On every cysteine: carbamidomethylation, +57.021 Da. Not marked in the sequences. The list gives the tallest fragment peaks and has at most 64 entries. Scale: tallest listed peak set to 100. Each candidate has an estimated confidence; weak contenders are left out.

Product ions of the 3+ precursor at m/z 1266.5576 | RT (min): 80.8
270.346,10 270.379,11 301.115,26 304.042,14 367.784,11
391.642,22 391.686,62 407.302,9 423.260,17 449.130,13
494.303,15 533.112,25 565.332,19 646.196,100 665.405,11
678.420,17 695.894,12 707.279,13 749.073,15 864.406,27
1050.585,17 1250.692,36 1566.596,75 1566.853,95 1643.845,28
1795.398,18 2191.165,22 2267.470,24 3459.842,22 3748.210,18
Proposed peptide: NADMSDDMQQCAVDTAAQAMTEYSIEKDIAAYIK - 60%
Annotated peaks:
  301.115 b3+
  423.260 y3+
  494.303 y4+
  565.332 y5+
  678.420 y6+
  1050.585 y9+
  1250.692 y11+
  1643.845 y14+

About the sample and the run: Species sampled: Schistosoma mansoni. Recorded for this sample: material: esophageal fragment; time: adult, 45 days after mouse infection. Protein cleavage by trypsin.